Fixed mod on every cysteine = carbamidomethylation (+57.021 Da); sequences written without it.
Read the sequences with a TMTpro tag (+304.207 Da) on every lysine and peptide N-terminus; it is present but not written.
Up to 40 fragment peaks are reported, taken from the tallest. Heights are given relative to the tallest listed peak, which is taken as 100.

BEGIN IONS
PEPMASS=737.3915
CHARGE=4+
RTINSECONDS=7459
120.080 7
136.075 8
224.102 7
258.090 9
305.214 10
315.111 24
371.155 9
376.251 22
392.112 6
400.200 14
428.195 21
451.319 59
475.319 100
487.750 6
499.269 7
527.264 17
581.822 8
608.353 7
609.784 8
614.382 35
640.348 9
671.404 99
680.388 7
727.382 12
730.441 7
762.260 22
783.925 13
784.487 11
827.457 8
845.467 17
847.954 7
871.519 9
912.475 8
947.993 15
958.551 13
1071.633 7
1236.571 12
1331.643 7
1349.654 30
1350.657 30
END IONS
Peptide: AVPTGDM(+15.99)EDLPCGLVLSSIGYK
Estimated confidence: 99%
Modified residues: oxidation on M7
Elemental formula: C117[13C]14H214N26[15N]4O41S2
Calculated mass: 2945.5375 Da
Error: -0.2 ppm
Cleavages seen: 13 of 21
Neutral mass: 2945.537 Da
Residues whose order the peaks leave open: P3-G5, M7-D9, P11-V15
Annotation: 475.32 -> b2, 671.40 -> y3, 451.32 -> y1, 614.38 -> y2, 1350.66 -> b10 isotope, 1349.65 -> b10, 315.11 -> internal PCG, 376.25 -> b1, 428.20 -> internal LPCG, 527.26 -> internal PCGLV, 845.47 -> b6, 958.55 -> y6, 1236.57 -> b9, 784.49 -> y4, 305.21 -> tag ion, 640.35 -> internal PCGLVL, 371.16 -> internal PTGD, 871.52 -> y5, 258.09 -> internal PC, 827.46 -> b6-H2O, 136.08 -> imm Y, 1331.64 -> b10-H2O, 730.44 -> b5, 1071.63 -> y7, 392.11 -> internal DM(+15.99)E

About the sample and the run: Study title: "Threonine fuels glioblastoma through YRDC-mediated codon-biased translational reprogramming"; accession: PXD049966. The sample derives from Homo sapiens. The sample: strain: GSC456; material: glioblastoma stem cells; health: glioblastoma; fraction: 04. enzyme=trypsin. Spectra were acquired by HCD fragmentation; the instrument was Orbitrap Fusion Lumos.